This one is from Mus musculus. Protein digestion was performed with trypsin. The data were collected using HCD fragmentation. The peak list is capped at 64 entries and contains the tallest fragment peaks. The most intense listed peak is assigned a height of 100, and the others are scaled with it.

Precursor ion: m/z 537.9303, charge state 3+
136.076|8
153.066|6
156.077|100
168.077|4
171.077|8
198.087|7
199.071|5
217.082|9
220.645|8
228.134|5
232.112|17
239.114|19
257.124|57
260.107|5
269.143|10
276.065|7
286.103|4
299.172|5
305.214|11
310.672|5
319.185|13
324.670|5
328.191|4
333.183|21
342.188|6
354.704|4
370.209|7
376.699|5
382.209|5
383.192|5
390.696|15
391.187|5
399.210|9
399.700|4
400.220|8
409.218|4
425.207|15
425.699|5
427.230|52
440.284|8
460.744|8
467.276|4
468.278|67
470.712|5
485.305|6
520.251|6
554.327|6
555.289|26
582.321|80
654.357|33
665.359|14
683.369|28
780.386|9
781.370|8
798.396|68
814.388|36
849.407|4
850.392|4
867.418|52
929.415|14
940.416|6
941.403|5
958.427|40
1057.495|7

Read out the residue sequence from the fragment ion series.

Charge 3+ and m/z 537.9303 put the neutral mass of the precursor at 1610.769 Da.

From a start of water plus a proton (19.018), the y ions read from the C-terminal end:
y1 156.077: +137.059 = H
y2 257.124: +101.047 = T
y3 370.209: +113.085 = L/I
y4 427.230: +57.021 = G
y5 555.289: +128.059 = Q
y6 654.357: +99.068 = V
y7 814.388: +160.031 = C(+57.02)
y8 929.415: +115.027 = D
Subtracting the last y ion from MH+: 682.36 = an unresolved gap

From a start of one proton (1.007), the b ions read from the N-terminal end:
b1 468.278: +467.271 = Y with the terminal +304.21
b2 582.321: +114.043 = N
b3 683.369: +101.048 = T
b4 798.396: +115.027 = D
b5 958.427: +160.031 = C(+57.02)
b6 1057.495: +99.068 = V

Sequence matched: [+304.2071]-YNTDC[+57.0215]VQGLTH (theoretical mass 1610.768 Da). The ladders do not distinguish L from I.

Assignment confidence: 0.99
Peak identities: 136.076: immonium Y | 156.077: y1 | 199.071: int(TD-18) | 217.082: int(TD) | 228.134: int(VQ) | 232.112: int(C[+57.0215]V-28) | 239.114: y2-18 | 257.124: y2 | 260.107: int(C[+57.0215]V) | 269.143: y5-18^2 | 276.065: int(DC[+57.0215]) | 299.172: int(QGL) | 305.214: whole tag | 370.209: y3 | 400.220: int(QGLT) | 409.218: y4-18 | 427.230: y4 | 440.284: a1 | 468.278: b1 | 554.327: a2 | 555.289: y5 | 582.321: b2 | 654.357: y6 | 665.359: b3-18 | 683.369: b3 | 780.386: b4-18 | 781.370: b4-17 | 798.396: b4 | 814.388: y7 | 929.415: y8 | 940.416: b5-18 | 941.403: b5-17 | 958.427: b5 | 1057.495: b6